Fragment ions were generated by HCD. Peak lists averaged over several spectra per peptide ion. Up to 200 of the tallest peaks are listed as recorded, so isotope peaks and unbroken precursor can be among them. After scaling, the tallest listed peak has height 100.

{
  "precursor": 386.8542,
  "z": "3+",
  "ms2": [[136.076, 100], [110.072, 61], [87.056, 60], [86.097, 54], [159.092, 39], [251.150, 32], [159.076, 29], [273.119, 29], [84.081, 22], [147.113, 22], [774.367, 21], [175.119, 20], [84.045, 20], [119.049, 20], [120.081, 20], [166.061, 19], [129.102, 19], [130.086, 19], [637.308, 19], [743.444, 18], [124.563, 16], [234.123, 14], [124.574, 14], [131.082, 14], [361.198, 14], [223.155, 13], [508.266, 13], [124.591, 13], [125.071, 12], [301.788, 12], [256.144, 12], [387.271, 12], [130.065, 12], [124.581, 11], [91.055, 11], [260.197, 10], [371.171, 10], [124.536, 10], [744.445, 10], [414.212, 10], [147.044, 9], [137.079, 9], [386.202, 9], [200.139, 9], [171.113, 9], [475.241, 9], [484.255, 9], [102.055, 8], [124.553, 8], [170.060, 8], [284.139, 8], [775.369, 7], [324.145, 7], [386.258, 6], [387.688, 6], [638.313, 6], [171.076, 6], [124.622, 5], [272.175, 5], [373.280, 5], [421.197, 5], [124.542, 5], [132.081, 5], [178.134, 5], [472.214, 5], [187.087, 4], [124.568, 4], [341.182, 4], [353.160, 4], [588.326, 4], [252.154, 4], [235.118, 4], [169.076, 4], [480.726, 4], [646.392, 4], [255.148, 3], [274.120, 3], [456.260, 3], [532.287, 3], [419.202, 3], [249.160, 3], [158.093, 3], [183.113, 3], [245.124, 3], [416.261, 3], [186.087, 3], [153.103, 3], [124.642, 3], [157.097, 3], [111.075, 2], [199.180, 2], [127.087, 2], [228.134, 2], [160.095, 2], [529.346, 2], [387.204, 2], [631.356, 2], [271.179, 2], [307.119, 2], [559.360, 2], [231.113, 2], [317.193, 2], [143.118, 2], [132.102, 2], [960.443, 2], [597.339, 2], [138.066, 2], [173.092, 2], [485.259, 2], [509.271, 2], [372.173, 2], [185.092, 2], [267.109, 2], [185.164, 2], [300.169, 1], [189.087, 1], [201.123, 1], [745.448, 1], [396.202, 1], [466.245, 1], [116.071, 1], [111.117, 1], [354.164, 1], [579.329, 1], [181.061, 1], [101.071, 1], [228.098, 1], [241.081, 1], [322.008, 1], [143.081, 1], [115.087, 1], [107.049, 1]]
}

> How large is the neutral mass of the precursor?
1157.541 Da, found by subtracting 1.00728 from the m/z and multiplying the difference by 3.

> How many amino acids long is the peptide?
Length: 8 residues.

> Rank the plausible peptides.
1) TPWHEFWR - high, 99%

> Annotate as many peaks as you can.
| m/z | ion |
|---|---|
| 84.045 | imm E-H2O |
| 102.055 | imm E |
| 110.072 | imm H |
| 111.075 | imm H iso1 |
| 120.081 | imm F |
| 158.093 | y1-NH3 |
| 159.092 | imm W |
| 160.095 | imm W iso1 |
| 171.113 | a2 |
| 175.119 | y1 |
| 361.198 | y2 |
| 421.197 | int(PWH) |
| 472.214 | y6-NH3++ |
| 480.726 | y6++ |
| 508.266 | y3 |
| 509.271 | y3 iso1 |
| 637.308 | y4 |
| 638.313 | y4 iso1 |
| 774.367 | y5 |
| 775.369 | y5 iso1 |
| 960.443 | y6 |

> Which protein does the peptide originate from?
Glutathione transport system permease protein GsiD (gsiD, P75799), residues 25 to 32.

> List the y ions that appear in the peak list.
y1, y2, y3, y4, y5 and y6.

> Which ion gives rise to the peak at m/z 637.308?
m/z 637.308 is identified as y4, representing the last 4 residues (EFWR), charge 1+.